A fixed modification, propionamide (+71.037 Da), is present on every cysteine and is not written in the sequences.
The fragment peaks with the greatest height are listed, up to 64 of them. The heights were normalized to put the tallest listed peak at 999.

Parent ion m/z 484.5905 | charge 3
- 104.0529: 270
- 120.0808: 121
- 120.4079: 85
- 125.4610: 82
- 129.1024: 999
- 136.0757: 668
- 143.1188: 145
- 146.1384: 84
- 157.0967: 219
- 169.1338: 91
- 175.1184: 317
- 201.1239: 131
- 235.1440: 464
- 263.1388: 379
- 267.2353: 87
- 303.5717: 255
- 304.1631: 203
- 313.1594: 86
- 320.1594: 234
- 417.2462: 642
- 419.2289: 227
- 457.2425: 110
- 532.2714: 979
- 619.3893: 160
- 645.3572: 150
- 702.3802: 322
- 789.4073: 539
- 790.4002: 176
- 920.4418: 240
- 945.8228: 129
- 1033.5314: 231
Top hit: GVYVLMSGLDLER
How sure: 0.99
Lower-ranked matches: nothing close
PTMs: none; Formula: C64H106N16O20S; Theoretical neutral mass: 1450.7490 Da; Cleavages seen: 11 of 12; Source protein: Isovaleryl-CoA dehydrogenase, mitochondrial (IVD, Q3SZI8); Protein's organism: Bos taurus; Neutral mass: 1450.750 Da
Marked peaks: 129.1024 a2; 532.2714 y4; 136.0757 imm. Y; 417.2462 y3; 789.4073 y7; 235.1440 int VY-CO; 263.1388 int VY; 702.3802 y6; 175.1184 y1; 104.0529 imm. M; 920.4418 y8; 320.1594 b3; 1033.5314 y9; 419.2289 b4; 157.0967 b2; 304.1631 y2; 645.3572 y5

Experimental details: Origin (species): Bos taurus. For digestion, trypsin was used. The peptides were measured on Q Exactive HF.